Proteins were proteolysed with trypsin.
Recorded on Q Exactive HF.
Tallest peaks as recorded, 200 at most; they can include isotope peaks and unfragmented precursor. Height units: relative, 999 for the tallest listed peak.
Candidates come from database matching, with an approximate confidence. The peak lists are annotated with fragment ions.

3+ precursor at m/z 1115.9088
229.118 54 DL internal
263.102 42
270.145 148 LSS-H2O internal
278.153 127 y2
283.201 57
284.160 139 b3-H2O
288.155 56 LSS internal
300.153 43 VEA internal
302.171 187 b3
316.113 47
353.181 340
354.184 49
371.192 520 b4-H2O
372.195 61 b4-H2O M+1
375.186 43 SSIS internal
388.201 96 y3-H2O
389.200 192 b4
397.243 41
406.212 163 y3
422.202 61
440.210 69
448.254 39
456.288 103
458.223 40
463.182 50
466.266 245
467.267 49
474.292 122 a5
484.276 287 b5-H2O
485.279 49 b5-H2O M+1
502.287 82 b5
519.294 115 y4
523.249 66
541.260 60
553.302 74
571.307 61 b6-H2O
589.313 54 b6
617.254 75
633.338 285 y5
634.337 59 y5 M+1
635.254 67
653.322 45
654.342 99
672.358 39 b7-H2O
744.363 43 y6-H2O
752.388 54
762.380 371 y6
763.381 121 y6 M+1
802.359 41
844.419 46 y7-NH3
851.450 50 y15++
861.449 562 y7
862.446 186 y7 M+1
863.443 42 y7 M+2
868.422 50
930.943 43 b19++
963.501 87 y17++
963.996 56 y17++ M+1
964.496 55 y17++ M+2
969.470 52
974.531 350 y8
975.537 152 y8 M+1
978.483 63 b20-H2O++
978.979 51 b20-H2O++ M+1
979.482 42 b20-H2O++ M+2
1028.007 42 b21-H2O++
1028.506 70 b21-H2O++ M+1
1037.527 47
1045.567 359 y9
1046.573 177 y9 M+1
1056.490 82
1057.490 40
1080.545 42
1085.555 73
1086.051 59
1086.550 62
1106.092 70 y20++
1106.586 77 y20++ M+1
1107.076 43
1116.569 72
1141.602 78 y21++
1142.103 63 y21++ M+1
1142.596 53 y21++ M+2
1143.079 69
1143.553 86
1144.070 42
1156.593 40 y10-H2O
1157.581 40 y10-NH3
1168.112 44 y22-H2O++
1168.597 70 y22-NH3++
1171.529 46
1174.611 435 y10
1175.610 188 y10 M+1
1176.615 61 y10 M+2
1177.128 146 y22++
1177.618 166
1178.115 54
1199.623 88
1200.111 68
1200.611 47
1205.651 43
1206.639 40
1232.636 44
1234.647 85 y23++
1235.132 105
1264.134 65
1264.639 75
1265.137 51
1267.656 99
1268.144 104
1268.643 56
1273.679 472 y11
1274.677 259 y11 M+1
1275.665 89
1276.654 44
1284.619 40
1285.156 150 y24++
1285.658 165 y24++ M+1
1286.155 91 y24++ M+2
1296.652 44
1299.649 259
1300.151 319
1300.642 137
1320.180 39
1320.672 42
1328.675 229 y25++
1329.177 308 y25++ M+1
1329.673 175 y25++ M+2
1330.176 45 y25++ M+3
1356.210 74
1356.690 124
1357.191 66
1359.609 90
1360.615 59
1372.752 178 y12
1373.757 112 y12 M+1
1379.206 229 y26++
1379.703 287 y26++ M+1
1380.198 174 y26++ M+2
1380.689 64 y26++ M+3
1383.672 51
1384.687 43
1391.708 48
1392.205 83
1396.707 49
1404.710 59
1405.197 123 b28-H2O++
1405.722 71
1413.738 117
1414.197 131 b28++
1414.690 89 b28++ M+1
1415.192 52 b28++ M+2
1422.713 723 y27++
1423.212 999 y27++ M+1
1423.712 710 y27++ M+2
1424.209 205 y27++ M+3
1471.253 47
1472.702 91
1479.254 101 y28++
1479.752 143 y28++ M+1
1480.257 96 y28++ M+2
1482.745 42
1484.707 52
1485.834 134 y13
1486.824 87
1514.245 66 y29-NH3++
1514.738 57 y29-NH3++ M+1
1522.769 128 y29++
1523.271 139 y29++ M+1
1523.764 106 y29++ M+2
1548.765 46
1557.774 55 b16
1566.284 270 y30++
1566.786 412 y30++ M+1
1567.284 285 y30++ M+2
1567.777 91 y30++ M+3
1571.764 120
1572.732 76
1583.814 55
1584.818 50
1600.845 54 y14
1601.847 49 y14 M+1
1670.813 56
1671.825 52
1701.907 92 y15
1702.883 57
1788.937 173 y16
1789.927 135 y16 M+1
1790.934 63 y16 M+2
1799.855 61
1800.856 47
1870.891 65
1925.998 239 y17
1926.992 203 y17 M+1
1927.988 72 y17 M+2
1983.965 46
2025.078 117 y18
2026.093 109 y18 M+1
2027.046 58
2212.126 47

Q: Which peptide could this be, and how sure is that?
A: TLSSISTSTDAASVVHSTDLVVEAIVENLQMK (99%)

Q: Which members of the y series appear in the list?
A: y2, y3, y4, y5, y6, y7, y8, y9, y10, y11, y12, y13, y14, y15, y16, y17, y18, y20, y21, y22, y23, y24, y25, y26, y27, y28, y29 and y30.

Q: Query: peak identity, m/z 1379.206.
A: Ion y26++ is the peak at m/z 1379.206: the last 26 residues (TSTDAASVVHSTDLVVEAIVENLQMK), charge 2+.